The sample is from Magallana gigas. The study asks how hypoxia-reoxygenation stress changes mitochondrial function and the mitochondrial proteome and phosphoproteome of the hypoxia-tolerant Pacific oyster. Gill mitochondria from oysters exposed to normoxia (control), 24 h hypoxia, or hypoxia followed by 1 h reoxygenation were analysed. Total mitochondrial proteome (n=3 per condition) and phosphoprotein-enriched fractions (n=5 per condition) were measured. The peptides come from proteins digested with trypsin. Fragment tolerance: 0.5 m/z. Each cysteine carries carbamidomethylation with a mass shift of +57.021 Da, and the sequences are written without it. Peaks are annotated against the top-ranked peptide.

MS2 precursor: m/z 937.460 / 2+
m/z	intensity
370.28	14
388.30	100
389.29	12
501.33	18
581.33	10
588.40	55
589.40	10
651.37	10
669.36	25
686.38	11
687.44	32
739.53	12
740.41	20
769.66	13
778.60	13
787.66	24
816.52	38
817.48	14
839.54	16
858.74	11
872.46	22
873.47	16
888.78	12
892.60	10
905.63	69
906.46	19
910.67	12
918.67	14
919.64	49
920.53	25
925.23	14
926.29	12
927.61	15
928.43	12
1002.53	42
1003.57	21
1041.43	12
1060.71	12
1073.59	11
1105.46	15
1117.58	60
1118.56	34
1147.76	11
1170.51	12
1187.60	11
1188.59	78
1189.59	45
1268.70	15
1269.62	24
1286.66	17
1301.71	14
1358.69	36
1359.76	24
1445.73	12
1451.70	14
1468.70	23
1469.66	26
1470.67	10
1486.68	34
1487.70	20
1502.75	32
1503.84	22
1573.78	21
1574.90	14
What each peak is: y4 at 388.30, y5 +L at 501.33, y6 +S at 588.40, y7 +V at 687.44, y8 +E at 816.52, y9 +W at 1002.53, y10 +D at 1117.58, y11 +A at 1188.59, y12 +L at 1301.71, y12^2+ at 651.37, y13 +G at 1358.69, y14 +S at 1445.73, y15 +G at 1502.75, y16 +A at 1573.78, y16^2+ at 787.66, b7 at 686.38, b9 +AD at 872.46, b11 +WE at 1187.60, b12 +V at 1286.66, b14 +SL at 1486.68, b8-17 at 740.41, b10-17 at 1041.43, b11-17 at 1170.51, b12-17 at 1269.62, b14-18 at 1468.70, b14-17 at 1469.66, b7-17 or y7-18 at 669.36, y4 isotope at 389.29, y6 isotope at 589.40, y8 isotope at 817.48, b9 isotope at 873.47, y9 isotope at 1003.57, y10 isotope at 1118.56, y11 isotope at 1189.59, y13 isotope at 1359.76, b14-17 isotope at 1470.67, b14 isotope at 1487.70, y15 isotope at 1503.84, y16 isotope at 1574.90
Rank 1: WNAGSGLADWEVSLPGSK
Reliability: secure, 99%
Theoretical neutral mass: 1872.9006 Da
Matched intensity: 71%
Bond coverage: 13 of 17
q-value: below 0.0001